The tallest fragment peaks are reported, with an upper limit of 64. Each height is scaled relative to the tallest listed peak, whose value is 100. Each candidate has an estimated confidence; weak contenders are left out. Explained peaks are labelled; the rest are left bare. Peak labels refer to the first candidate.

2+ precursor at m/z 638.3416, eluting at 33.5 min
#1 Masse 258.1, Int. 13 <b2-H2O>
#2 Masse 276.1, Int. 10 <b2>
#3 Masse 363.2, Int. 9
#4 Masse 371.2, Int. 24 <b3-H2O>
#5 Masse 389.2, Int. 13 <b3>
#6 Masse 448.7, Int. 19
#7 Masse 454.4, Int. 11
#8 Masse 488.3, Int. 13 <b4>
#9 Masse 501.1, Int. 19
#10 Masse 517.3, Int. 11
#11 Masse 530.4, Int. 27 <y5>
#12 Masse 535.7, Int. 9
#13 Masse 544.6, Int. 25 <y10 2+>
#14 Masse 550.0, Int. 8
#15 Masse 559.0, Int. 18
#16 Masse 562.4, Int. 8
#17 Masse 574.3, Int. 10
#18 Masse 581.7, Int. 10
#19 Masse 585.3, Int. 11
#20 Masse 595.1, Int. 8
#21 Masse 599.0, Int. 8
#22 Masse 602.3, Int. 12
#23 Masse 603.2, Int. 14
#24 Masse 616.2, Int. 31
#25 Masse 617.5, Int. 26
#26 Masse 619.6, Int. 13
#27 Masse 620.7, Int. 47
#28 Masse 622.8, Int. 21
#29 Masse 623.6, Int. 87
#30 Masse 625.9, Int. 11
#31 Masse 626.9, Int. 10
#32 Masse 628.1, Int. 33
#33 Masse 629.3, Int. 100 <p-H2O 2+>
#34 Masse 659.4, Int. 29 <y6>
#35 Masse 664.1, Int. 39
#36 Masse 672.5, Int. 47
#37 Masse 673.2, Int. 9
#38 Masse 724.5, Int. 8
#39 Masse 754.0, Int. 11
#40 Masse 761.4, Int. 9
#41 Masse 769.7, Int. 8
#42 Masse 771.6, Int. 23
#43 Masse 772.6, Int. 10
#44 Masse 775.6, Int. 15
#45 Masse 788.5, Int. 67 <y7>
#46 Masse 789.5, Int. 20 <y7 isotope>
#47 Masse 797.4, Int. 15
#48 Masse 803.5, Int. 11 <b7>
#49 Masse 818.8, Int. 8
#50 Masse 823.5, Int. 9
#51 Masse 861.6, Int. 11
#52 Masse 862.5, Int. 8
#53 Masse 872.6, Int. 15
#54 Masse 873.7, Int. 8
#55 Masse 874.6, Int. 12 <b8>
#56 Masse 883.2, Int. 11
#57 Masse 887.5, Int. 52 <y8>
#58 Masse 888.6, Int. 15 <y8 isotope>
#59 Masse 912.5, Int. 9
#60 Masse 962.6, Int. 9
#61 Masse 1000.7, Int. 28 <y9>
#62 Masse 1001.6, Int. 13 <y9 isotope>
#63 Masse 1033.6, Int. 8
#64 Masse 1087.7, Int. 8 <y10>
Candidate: M(cam)SLVEEGAVKR
Probability: 45%
Competing matches: (cam)-MSLVEEGAVKR - 45%
Observed mass: 1274.669 Da

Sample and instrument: Taxon: Mus musculus. Digestion: trypsin. The instrument in this experiment was LTQ Orbitrap Elite; ions were fragmented by CID. Low-resolution MS/MS; allow 0.5 m/z on fragment masses.